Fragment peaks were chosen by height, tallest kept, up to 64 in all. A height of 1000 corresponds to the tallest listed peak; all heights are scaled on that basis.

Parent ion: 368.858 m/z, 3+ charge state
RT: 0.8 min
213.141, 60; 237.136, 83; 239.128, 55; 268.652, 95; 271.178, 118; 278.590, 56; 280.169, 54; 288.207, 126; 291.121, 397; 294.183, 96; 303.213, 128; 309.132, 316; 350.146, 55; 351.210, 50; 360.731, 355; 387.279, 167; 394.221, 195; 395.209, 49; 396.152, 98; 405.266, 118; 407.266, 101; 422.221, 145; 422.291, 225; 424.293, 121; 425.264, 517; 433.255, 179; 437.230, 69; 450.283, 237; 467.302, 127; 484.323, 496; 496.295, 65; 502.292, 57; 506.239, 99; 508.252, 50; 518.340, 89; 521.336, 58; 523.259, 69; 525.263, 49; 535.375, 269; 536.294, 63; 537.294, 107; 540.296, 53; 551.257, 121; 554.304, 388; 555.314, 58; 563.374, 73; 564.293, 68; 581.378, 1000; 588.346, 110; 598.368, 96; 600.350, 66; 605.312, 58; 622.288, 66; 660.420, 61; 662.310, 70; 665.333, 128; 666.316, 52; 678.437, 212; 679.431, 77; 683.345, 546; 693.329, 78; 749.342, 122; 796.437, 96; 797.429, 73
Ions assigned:
| m/z | ion |
|---|---|
| 288.207 | y2 |
| 425.264 | y3 |
| 554.304 | y4 |
| 683.345 | y5 |
| 796.437 | y6 |
| 309.132 | b3 |
| 422.221 | b4 |
| 551.257 | b5 |
| 271.178 | y2-NH3 |
| 536.294 | y4-H2O |
| 268.652 | y4-H2O 2+ |
| 665.333 | y5-H2O |
| 666.316 | y5-NH3 |
| 291.121 | b3-H2O |
| 394.221 | a4 |
| 396.152 | internal-EEH |
Top candidate: HGNIEEHLR
Estimated confidence: confident, 99%
Chemical formula: C46H73N17O15
Cleavages seen: 5 of 8
Species: Homo sapiens
Observed mass: 1103.552 Da

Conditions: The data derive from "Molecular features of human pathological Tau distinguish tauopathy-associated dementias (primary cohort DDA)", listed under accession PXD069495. Organism: Homo sapiens. Pathological Tau was isolated from post-mortem brains of people with different tauopathies (Alzheimer disease, familial AD, chronic traumatic encephalopathy, corticobasal degeneration, Pick's disease, progressive supranuclear palsy, dementia with Lewy bodies) and healthy controls to map disease-specific post-translational modifications. This subset holds data-dependent acquisition runs of sarkosyl-insoluble Tau fractions from Alzheimer disease and chronic traumatic encephalopathy cases. Conditions of this sample: material: cerebral cortex; clinical group: chronic traumatic encephalopathy; extract: sarkosyl-insoluble fraction. For digestion, trypsin was used. Acquisition was done on timsTOF Pro.